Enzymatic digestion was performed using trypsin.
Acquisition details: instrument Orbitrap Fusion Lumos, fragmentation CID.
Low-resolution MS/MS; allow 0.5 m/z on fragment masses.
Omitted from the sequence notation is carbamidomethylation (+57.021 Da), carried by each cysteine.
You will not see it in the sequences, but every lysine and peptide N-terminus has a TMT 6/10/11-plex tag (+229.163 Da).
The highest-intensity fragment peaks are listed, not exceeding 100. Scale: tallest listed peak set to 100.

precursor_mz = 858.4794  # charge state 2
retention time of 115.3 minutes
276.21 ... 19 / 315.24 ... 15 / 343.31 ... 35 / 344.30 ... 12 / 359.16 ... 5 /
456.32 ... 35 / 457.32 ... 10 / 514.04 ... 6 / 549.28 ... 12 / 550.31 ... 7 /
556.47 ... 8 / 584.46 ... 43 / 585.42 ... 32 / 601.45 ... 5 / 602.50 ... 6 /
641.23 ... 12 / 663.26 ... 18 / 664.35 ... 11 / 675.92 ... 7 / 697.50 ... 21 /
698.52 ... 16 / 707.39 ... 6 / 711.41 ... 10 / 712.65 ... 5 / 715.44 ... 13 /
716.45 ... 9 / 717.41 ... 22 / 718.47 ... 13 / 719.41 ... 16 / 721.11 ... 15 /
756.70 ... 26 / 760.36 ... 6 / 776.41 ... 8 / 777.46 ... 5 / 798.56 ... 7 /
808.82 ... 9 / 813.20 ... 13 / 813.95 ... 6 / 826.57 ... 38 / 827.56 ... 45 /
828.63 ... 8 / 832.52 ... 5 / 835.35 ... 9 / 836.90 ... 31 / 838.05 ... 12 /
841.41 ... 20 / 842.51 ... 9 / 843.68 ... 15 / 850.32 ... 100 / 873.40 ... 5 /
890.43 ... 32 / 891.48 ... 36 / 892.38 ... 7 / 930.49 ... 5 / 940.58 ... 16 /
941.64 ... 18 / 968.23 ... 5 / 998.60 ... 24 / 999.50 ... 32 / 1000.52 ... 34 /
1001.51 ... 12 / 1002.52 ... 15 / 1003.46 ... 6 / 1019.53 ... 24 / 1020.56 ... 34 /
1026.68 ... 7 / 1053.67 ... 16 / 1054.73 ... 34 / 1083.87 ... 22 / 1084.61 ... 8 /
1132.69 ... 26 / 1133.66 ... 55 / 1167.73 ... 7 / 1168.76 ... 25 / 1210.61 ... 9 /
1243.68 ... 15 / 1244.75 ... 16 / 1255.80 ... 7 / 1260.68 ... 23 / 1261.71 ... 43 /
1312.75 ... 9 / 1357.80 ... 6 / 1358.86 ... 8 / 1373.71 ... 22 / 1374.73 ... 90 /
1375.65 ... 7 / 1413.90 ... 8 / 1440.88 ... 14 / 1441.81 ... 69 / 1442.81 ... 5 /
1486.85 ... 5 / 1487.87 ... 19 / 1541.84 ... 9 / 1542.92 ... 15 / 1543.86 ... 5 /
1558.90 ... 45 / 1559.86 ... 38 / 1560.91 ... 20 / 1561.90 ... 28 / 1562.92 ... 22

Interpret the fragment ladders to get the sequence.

The 2+ precursor ion, m/z 858.4794, has neutral mass 1714.944 Da.

The y ions, taken from the C-terminus, build up from water plus a proton (19.018):
y2 276.21: +257.19 = a gap (could be A + W, or C(+57.02) + P, or E + Q, or R + T, in either order)
y(n) 549.28: +273.07 = a gap (could be C(+57.02) + L/I, or S + W, in either order)
y(n) 663.26: +113.98 = N
y(n) 776.41: +113.15 = L/I
y(n) 890.43: +114.02 = N
y(n) 1019.53: +129.10 = E
y(n) 1132.69: +113.16 = L/I
y(n) 1260.68: +127.99 = Q
y(n) 1373.71: +113.03 = L/I
The gap from the last y ion to the whole peptide (MH+) is 342.24, which corresponds to L/I with the terminal +229.16

b ladder as read from the N-terminus, with a proton (1.007) as the base:
b1 343.31: +342.30 = L/I with the terminal +229.16
b2 456.32: +113.01 = L/I
b3 584.46: +128.14 = Q
b4 697.50: +113.04 = L/I
b5 826.57: +129.07 = E
b6 940.58: +114.01 = N
b7 1053.67: +113.09 = L/I
b8 1167.73: +114.06 = N
b(n) 1440.88: +273.15 = a gap (could be C(+57.02) + L/I, or S + W, in either order)
b(n) 1541.84: +100.96 = T
From the last b ion to the whole peptide (MH+, less water): 156.10 = R

Combined: LLQLENLN{273.15}TR. These steps give only the mass of each gap. Read L as L or I.

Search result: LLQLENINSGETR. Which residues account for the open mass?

- SGE: calculated 273.096, observed 273.15
Calculated mass 1714.942 Da; observed 1714.944 Da.

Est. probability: 0.99
Ion assignments:
- 276.21: y2
- 549.28: y5
- 663.26: y6
- 776.41: y7
- 890.43: y8
- 1019.53: y9
- 1132.69: y10
- 1260.68: y11
- 1373.71: y12
- 343.31: b1
- 456.32: b2
- 584.46: b3
- 697.50: b4
- 826.57: b5
- 940.58: b6
- 1053.67: b7
- 1167.73: b8
- 1440.88: b11
- 1541.84: b12
- 873.40: y8-NH3
- 1002.52: y9-NH3
- 1243.68: y11-NH3
- 315.24: a1
- 556.47: a3
- 798.56: a5
- 850.32: prec-NH3^2+
- 457.32: b2 M+1
- 1003.46: y9-NH3 M+1